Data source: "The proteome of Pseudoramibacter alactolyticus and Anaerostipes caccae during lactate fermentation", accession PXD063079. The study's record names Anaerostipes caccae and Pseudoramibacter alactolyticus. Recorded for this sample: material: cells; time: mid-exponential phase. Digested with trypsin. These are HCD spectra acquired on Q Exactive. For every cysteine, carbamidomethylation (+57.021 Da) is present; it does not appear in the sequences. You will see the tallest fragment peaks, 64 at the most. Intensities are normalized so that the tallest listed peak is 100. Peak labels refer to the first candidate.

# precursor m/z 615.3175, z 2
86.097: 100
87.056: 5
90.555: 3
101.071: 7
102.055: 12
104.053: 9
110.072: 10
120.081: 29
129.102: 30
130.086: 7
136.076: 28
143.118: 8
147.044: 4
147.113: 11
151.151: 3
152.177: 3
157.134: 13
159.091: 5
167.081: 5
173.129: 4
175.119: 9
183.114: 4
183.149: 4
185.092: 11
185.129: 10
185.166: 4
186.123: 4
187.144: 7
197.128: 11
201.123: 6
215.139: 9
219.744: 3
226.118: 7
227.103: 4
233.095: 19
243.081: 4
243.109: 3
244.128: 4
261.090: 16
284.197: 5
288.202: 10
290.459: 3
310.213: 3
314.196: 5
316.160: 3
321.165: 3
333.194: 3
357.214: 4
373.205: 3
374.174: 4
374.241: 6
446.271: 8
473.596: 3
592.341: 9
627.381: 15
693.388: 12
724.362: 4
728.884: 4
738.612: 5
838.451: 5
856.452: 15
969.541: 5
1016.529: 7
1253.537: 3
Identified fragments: y1 (147.113) | y3 (374.241) | y5 (592.341) | y6 (693.388) | y7 (856.452) | y8 (969.541) | b2 (261.090) | b3 (374.174) | y1-H2O (129.102) | y1-NH3 (130.086) | y3-NH3 (357.214) | y7-H2O (838.451) | b2-H2O (243.081) | a1 (102.055) | a2 (233.095) | immonium L/I (86.097) | immonium N (87.056) | immonium M (104.053) | immonium F (120.081) | immonium Y (136.076)
Interpretation: EMIYTAFNIK
Estimated confidence: confident
Modified residues: none
Molecular formula: C57H88N12O16S
Precursor mass error: +3.5 ppm
Matched intensity: 56%
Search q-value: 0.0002
Source protein: short-chain-enoyl-CoA hydratase (crt, B0M9N3)
Protein positions: 157-166
Species: Anaerostipes caccae
Observed mass: 1228.620 Da